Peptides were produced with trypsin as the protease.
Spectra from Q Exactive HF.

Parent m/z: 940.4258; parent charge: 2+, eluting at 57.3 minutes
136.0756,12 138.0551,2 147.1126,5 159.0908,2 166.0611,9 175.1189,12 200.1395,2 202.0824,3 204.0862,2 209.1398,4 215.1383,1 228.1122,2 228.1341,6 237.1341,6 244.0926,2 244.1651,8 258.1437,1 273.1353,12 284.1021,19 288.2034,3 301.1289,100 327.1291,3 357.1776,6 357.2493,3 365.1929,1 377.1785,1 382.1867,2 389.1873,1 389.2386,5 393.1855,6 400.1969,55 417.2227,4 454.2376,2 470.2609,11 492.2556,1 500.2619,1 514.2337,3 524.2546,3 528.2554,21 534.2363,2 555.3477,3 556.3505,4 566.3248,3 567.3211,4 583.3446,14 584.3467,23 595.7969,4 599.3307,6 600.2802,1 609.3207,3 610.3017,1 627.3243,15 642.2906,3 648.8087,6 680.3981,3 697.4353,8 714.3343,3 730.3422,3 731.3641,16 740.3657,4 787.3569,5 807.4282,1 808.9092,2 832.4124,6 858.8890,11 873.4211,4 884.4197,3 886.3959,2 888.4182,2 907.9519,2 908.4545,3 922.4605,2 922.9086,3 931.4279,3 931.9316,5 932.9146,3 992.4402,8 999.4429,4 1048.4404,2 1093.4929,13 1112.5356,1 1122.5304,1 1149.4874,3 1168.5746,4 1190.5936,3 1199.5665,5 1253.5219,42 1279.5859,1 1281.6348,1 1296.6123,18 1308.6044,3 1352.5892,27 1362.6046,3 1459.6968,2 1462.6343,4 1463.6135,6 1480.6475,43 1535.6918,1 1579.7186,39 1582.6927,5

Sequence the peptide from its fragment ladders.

From precursor m/z 940.4258 and charge 2+, the neutral mass comes to 1878.837 Da.

y ladder from the C-terminus, baseline water + proton = 19.018:
y1 175.1189: +156.1011 = R
y2 288.2034: +113.0845 = L/I
y(n) 731.3641: +443.1607 = unidentified residues
y(n) 832.4124: +101.0483 = T
y(n) 992.4402: +160.0278 = C(+57.02)
y(n) 1093.4929: +101.0527 = T
y(n) 1253.5219: +160.0290 = C(+57.02)
y(n) 1352.5892: +99.0673 = V
y(n) 1480.6475: +128.0583 = Q
y(n) 1579.7186: +99.0711 = V
From the end of the y ladder to the whole peptide (MH+): 300.13 = perhaps H + Y, or N + W (order unknown)

b ions in order from the N-terminus, measured from a proton (1.007):
b2 301.1289: +300.1216 = perhaps H + Y, or N + W (order unknown)
b3 400.1969: +99.0680 = V
b4 528.2554: +128.0585 = Q
b5 627.3243: +99.0689 = V
b6 787.3569: +160.0326 = C(+57.02)
b8 1048.4404: +261.0835 = perhaps C(+57.02) + T, or M(+15.99) + N (order unknown)
b9 1149.4874: +101.0470 = T

Combined: [300.1216 Da]VQVC[+57.0215]TC[+57.0215]T[443.1607 Da]LR. These steps give only the mass of each gap. Mass does not tell L from I, so L stands for either.

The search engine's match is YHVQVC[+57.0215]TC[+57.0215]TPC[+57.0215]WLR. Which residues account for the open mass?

YH accounts for the 300.1216 gap (calc. 300.122).
PC[+57.0215]W accounts for the 443.1607 gap (calc. 443.163).
Whole peptide: calculated 1878.833 Da, measured 1878.837.

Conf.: high
Fragment ions:
  136.0756 immonium Y
  159.0908 immonium W
  175.1189 y1+
  200.1395 int(VQ-CO)
  209.1398 int(HV-CO)
  228.1341 int(VQ)
  237.1341 int(HV)
  273.1353 a2+
  288.2034 y2+
  301.1289 b2+
  365.1929 int(HVQ)
  382.1867 b3-H2O+
  400.1969 b3+
  500.2619 a4+
  528.2554 b4+
  599.3307 a5+
  610.3017 b5-NH3+
  627.3243 b5+
  714.3343 y5-NH3+
  731.3641 y5+
  787.3569 b6+
  832.4124 y6+
  858.8890 y13++
  992.4402 y7+
  1048.4404 b8+
  1093.4929 y8+
  1149.4874 b9+
  1253.5219 y9+
  1352.5892 y10+
  1462.6343 y11-H2O+
  1463.6135 y11-NH3+
  1480.6475 y11+
  1579.7186 y12+